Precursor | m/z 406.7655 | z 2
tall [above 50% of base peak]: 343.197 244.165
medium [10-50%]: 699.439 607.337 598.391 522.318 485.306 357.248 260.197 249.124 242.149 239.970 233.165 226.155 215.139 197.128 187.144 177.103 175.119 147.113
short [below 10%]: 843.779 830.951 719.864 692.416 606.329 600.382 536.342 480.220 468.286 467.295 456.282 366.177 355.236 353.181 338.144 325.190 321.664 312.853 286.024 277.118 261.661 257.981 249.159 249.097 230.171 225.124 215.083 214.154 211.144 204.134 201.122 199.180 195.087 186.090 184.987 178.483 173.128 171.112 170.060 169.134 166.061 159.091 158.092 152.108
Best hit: ITIQIPK
P(correct): 95%
Not ruled out: LTIQLPK, probability 5%
I/L variants: identical fragment masses.
Mods: none; Chemical formula: C38H69N9O10; Theoretical neutral mass: 811.5167 Da; Error: -0.4 ppm; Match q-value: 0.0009; Precursor neutral mass: 811.516 Da; Order taken from the database: none
Matched peaks, taking the likeliest candidate: 147.11 (y1), 244.17 (y2), 357.25 (y3), 485.31 (y4), 598.39 (y5), 699.44 (y6), 215.14 (b2), 456.28 (b4), 226.16 (y2-H2O), 467.30 (y4-H2O), 468.29 (y4-NH3), 197.13 (b2-H2O), 187.14 (a2), 211.14 (internal IP), 214.15 (internal IQ-CO), 242.15 (internal IQ), 343.20 (internal TIQ), 355.24 (internal IQI)

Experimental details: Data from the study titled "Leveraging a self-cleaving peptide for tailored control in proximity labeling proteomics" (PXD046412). The analysed material came from Homo sapiens. The study tests a T2A self-cleaving peptide and a non-cleavable mutant as matched controls for TurboID proximity labeling, so that the protein of interest is present in both experimental and control setups. It is applied to find interactors of the glucocorticoid receptor and the SARS-CoV-2 nucleocapsid and NSP7 proteins in doxycycline-inducible human cells. The sample: material: cells; extract: streptavidin pull-down of biotinylated proteins. Proteins were digested with trypsin. MS instrument: Q Exactive HF. Fragments with a clear isotope pattern were recalculated as singly charged ions.